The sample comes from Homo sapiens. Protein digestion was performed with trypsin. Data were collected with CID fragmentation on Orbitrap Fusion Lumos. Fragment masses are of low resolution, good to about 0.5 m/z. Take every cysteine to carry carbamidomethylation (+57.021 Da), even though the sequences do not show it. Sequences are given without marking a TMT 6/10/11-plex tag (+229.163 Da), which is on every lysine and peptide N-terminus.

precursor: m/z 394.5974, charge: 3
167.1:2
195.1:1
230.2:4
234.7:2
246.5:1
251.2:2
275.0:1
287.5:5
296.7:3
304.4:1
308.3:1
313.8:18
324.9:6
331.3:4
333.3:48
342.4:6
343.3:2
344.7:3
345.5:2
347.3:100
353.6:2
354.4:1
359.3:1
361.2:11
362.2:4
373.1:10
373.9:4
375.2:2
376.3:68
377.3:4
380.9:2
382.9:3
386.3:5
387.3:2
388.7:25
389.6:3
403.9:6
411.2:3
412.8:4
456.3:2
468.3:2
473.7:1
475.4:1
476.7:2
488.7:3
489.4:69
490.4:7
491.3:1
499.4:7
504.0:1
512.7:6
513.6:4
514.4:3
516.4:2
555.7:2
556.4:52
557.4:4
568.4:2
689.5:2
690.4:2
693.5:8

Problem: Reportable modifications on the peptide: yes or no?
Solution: No, none to report.

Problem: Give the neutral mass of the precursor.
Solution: The value is 1180.770 Da, the product of (m/z − 1.00728) and 3.

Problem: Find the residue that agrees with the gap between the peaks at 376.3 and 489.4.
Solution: Observed 113.1, residue mass 113.1, matched to leucine or isoleucine (L/I).

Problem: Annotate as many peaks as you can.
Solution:
- y1, 376.3
- y2, 489.4
- y3^2+, 313.8
- y4^2+, 342.4
- b2, 386.3
- b3, 499.4
- b4, 556.4
- b5, 693.5
- b5^2+, 347.3
- b6^2+, 403.9
- prec-H2O^3+, 388.7
- y1 13C, 377.3
- y2 13C, 490.4
- b4 13C, 557.4

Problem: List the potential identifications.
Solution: GVLGHLK
Confidence: 99%

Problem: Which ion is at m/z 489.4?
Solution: At m/z 489.4 the ion is y2, which denotes the last 2 residues (LK), charge 1+.

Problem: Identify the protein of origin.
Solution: Centrosomal protein 20 (CEP20, Q96NB1), residues 19 to 25.

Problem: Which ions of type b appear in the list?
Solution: b2, b3, b4, b5 and b6.

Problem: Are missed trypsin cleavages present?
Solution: No.